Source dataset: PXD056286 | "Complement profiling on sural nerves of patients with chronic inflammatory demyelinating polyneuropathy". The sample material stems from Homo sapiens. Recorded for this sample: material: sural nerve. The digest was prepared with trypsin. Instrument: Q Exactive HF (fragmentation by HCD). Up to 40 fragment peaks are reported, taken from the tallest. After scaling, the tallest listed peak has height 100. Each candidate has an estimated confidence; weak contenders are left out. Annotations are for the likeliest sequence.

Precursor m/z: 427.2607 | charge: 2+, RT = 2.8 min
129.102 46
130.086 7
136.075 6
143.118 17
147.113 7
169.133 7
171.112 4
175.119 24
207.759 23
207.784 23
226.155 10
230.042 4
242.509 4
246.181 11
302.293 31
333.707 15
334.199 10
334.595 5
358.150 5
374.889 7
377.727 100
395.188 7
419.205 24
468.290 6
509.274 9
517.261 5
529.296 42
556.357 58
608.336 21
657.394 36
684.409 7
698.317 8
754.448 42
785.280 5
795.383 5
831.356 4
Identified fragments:
* 129.102 = y1-H2O
* 130.086 = y1-NH3
* 147.113 = y1
* 169.133 = a2
* 226.155 = int(PK)
* 246.181 = y2
* 377.727 = y7^2+
* 509.274 = int(PKGPE)
* 529.296 = y5
* 608.336 = b6
* 657.394 = y6
* 754.448 = y7
Potential peptides:
#1 VPKGPEVK: firm
Molecular formula: C39H68N10O11
Theoretical neutral mass: 852.5069 Da
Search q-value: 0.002
Species: Homo sapiens
Measured neutral mass: 852.507 Da
Residues the ladder does not order: G4-E6